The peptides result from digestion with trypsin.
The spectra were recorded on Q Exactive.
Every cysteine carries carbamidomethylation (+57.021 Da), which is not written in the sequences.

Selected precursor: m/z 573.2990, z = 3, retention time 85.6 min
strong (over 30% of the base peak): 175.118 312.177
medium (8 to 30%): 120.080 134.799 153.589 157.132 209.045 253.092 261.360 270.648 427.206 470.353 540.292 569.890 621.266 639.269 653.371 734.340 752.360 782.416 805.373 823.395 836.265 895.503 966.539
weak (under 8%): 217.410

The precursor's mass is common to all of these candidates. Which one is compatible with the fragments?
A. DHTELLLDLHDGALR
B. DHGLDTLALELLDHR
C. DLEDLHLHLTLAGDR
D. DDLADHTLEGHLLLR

Answer: B

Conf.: high, 99%
Matched peaks: 175.12 -> y_1; 253.09 -> b_2; 270.65 -> y_4(2+); 312.18 -> y_2; 427.21 -> y_3; 540.29 -> y_4; 621.27 -> b_6-H2O; 639.27 -> b_6; 653.37 -> y_5; 734.34 -> b_7-H2O; 752.36 -> b_7; 782.42 -> y_6; 805.37 -> b_8-H2O; 823.40 -> b_8; 895.50 -> y_7; 966.54 -> y_8